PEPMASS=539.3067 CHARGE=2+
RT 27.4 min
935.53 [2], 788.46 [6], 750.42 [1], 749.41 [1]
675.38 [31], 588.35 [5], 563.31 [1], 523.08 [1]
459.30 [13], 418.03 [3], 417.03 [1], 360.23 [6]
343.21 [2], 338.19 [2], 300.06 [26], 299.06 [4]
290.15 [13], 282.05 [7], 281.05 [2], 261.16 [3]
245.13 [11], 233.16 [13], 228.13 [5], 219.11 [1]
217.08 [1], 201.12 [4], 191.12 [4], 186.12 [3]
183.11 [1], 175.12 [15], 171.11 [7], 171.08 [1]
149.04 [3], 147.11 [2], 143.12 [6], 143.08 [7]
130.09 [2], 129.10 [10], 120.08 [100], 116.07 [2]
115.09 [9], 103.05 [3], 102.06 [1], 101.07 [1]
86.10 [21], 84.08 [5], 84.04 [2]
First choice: AAFLSEVGKR
Chance of being right: 0.99
Modifications: none; Formula: C48H80N14O14; Theoretical neutral mass: 1076.5978 Da; Error: +0.9 ppm; Bonds covered: 7 of 9; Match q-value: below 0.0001; Protein: Catalase (katA, A0A0B6AMC9); Position in protein: 78-87; Protein's organism: Priestia megaterium; Observed mass: 1076.599 Da; Order not shown by the fragments: G8-K9
Ion assignments:
- immonium E-H2O, 84.04
- immonium K-NH3, 84.08
- immonium L/I, 86.10
- immonium E, 102.06
- a2, 115.09
- immonium F, 120.08
- b2, 143.08
- y1, 175.12
- int. LS-H2O, 183.11
- int. GK, 186.12
- int. AF-CO, 191.12
- int. LS, 201.12
- int. SE, 217.08
- int. AF, 219.11
- int. FL-CO, 233.16
- int. FL, 261.16
- b3, 290.15
- y6++, 338.19
- y3-NH3, 343.21
- y3, 360.23
- y4, 459.30
- y5, 588.35
- y6, 675.38
- y7, 788.46
- y8, 935.53

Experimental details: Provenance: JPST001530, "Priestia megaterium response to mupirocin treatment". Species of origin: Priestia megaterium NBRC 15308 = ATCC 14581. The study examines the expression of two isoleucyl-tRNA synthetase genes (ileS1, constitutive; ileS2, stress-induced and conferring mupirocin resistance) in Priestia megaterium. Cells were grown under control conditions and with mupirocin, and their proteomes were analysed. Experimental condition: strain: NBRC 15308 (ATCC 14581). The peptides result from digestion with trypsin. Measured on Q Exactive.